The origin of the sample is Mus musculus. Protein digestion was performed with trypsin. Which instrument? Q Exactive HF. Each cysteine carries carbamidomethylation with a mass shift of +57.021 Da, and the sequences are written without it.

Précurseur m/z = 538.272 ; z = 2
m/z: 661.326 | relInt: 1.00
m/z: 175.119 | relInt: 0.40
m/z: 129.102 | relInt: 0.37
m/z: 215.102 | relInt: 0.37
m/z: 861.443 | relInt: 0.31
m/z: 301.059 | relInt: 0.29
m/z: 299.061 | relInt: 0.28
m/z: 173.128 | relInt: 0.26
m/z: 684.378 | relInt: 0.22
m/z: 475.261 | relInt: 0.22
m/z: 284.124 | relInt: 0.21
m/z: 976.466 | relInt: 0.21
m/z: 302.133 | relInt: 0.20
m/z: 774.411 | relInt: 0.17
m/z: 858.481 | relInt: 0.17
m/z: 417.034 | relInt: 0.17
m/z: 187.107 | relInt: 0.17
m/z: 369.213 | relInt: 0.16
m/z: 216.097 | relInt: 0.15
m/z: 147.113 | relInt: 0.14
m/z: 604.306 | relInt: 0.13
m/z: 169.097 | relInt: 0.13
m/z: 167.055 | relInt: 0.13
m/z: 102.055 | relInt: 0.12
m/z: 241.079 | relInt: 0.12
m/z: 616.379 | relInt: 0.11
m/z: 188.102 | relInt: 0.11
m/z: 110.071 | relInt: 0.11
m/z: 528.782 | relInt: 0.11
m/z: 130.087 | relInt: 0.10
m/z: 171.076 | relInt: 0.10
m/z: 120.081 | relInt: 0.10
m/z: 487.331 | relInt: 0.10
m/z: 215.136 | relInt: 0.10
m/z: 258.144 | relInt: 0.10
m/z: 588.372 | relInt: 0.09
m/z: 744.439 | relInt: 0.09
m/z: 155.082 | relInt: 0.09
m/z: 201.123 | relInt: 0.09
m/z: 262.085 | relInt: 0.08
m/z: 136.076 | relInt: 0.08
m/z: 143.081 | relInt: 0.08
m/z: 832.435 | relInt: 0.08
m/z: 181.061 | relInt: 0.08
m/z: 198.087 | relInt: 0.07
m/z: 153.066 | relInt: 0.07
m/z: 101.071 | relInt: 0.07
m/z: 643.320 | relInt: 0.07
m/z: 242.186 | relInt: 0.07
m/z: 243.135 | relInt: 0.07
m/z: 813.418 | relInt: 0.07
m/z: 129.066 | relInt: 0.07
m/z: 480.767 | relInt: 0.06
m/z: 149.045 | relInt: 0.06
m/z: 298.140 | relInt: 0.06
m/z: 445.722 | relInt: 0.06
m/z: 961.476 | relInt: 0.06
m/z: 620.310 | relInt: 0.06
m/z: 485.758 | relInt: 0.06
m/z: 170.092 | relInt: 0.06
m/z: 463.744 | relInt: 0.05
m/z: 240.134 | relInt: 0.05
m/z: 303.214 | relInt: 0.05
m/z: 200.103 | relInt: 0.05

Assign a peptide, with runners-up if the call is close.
{"VN(+0.98)SLGETAQR": 0.99}

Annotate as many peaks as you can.
101.071 = imm. Q, 102.055 = imm. E, 175.119 = y1, 187.107 = a2, 215.102 = b2, 240.134 = int SLG-H2O, 258.144 = int SLG, 284.124 = b3-H2O, 302.133 = b3, 475.261 = y4, 604.306 = y5, 643.320 = y6-H2O, 661.326 = y6, 774.411 = y7, 861.443 = y8, 976.466 = y9